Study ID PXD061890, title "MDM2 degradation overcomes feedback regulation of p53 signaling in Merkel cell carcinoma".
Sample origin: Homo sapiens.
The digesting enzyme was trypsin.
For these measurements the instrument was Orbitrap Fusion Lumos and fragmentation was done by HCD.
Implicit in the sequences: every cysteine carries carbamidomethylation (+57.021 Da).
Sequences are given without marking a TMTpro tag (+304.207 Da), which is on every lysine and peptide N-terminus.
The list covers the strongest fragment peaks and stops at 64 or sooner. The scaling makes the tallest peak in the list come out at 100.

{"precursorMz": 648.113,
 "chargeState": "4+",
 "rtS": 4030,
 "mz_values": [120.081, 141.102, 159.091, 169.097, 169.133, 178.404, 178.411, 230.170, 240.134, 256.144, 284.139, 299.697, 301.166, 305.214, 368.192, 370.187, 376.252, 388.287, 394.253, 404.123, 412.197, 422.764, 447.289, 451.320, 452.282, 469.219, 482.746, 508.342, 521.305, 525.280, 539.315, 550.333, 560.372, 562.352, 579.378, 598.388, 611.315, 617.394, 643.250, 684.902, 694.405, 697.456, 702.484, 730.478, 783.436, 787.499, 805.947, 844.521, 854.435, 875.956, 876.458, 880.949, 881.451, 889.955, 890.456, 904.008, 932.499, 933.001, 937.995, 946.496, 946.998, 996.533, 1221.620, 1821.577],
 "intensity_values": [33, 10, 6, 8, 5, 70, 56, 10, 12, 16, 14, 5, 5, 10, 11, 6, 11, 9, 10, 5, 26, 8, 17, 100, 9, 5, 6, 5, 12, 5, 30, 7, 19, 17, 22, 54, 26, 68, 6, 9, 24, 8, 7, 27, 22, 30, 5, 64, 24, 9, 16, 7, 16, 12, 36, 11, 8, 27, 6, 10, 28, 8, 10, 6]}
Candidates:
1. AALGLGGPWQLPAAQCDQK [good]
Mods: only the fixed ones | Explained intensity: 47% | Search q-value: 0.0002 | Protein match: Protein DGCR6 (DGCR6, Q14129) | Protein's organism: Homo sapiens | Measured neutral mass: 2588.423 Da
Peak labels:
- y(1), 451.320
- y(2), 579.378
- y(3), 694.405
- y(4), 854.435
- y(8), 1221.620
- y(8)^2, 611.315
- b(1), 376.252
- b(2), 447.289
- b(3), 560.372
- b(4), 617.394
- b(5), 730.478
- b(6), 787.499
- b(7), 844.521
- y(2)-NH3, 562.352
- y(5)-H2O^2, 482.746
- a(5), 702.484
- internal PAA, 240.134
- internal PAAQ, 368.192
- internal QCD, 404.123
- internal PWQ, 412.197
- internal GPWQ, 469.219
- internal PWQL, 525.280
- internal PAAQCD, 643.250
- imm. W, 159.091
- intact tag, 305.214